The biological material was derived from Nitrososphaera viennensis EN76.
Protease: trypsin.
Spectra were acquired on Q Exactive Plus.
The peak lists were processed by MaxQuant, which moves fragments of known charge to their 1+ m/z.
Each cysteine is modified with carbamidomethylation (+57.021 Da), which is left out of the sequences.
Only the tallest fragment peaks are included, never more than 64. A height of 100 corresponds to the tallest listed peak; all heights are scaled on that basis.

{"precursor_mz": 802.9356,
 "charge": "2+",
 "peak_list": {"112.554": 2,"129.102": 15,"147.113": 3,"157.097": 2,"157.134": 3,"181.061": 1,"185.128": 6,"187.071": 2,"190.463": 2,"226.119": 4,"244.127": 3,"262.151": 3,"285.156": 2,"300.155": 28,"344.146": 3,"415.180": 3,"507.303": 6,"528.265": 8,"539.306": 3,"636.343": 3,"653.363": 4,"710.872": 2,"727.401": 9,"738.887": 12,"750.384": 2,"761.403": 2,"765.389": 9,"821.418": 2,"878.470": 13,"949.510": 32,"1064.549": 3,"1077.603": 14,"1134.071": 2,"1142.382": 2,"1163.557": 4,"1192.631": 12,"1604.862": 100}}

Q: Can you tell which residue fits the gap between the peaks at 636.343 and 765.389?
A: That is a gap of 129.046, so it matches glutamate (E) (residue mass 129.043).

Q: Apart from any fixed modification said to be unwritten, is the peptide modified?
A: Modifications to report: none.

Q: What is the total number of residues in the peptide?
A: Peptide length = 14 residues.

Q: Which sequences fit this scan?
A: LADLDKALEEGFRK (very strong)

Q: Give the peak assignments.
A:
- y1, 147.113
- y4, 507.303
- y5, 636.343
- y6, 765.389
- y7, 878.470
- y8, 949.510
- y9, 1077.603
- y9++, 539.306
- y10, 1192.631
- y11++, 653.363
- y12++, 710.872
- b2, 185.128
- b3, 300.155
- b5, 528.265
- b7, 727.401
- y1-H2O, 129.102
- a2, 157.134
- p, 1604.862
- int. AD, 187.071
- int. DK, 244.127
- int. DLD, 344.146
- int. ADLD, 415.180